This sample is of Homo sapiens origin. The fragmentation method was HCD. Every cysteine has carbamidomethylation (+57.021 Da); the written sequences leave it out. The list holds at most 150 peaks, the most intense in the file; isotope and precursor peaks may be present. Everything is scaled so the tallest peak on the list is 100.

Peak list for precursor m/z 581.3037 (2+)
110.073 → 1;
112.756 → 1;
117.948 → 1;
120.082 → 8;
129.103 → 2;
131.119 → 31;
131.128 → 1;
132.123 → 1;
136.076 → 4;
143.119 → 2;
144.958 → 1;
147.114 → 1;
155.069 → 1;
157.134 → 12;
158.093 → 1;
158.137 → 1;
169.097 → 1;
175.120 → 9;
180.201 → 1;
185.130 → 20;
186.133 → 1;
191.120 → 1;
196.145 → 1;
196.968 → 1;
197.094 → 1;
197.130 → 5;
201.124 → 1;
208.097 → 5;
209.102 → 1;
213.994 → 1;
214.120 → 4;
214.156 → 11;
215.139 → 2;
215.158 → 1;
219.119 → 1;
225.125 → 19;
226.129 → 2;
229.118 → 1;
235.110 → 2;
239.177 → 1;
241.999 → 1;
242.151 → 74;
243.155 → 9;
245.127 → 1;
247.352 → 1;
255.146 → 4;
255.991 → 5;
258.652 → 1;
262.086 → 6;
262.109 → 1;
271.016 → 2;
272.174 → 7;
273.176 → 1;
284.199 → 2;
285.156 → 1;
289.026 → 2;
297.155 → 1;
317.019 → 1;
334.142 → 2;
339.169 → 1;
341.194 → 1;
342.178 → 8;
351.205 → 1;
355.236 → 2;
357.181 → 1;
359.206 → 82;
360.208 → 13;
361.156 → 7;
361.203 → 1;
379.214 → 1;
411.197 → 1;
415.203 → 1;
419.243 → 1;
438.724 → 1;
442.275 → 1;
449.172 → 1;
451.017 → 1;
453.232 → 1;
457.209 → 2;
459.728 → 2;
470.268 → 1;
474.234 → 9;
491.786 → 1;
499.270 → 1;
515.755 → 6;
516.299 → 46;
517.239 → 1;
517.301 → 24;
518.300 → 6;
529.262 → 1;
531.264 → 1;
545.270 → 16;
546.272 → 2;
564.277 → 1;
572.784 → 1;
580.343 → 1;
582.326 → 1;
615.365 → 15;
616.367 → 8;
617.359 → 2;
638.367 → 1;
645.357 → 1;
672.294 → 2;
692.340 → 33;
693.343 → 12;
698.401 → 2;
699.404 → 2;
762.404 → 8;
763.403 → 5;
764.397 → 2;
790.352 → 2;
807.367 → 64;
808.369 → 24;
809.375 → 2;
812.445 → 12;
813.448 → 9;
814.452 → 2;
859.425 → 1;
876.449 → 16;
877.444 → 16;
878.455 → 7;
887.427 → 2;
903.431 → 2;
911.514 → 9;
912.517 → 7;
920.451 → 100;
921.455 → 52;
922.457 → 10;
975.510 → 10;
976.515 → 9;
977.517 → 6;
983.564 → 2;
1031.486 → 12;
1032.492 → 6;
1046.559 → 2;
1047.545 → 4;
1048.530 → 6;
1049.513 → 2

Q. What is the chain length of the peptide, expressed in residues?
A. It has 10 residues.

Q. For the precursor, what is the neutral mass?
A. That works out to 1160.593 Da: (m/z − 1.00728) × 2.

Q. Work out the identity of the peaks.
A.
ion	m/z
imm(F)	120.08
y1-NH3	158.09
y1	175.12
int. ID-CO	201.12
a2	214.16
a2 isotope	215.16
b2-NH3	225.13
b2-NH3 isotope	226.13
int. ID	229.12
b2	242.15
b2 isotope	243.16
y2-NH3	245.13
int. DFA	334.14
y3-H2O	341.19
y3-NH3	342.18
b3	355.24
int. QID	357.18
y3	359.21
y3 isotope	360.21
int. DFAD	449.17
b4-NH3	453.23
y4-NH3	457.21
b4	470.27
y4	474.23
y9-H2O 2+	515.76
y5	545.27
y5 isotope	546.27
p-NH3 2+	572.78
y6	692.34
y6 isotope	693.34
y7	807.37
y7 isotope	808.37
y7 2nd isotope	809.38
y8-NH3	903.43
y8	920.45
y8 isotope	921.46
y8 2nd isotope	922.46
y9-NH3	1031.49
y9-NH3 isotope	1032.49

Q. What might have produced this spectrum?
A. LQIDFADPSR
How sure: almost certain

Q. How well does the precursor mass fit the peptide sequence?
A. Referenced to the computed m/z of 581.2986, the error is +8.8 ppm.

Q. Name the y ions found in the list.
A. y1, y3, y4, y5, y6, y7 and y8.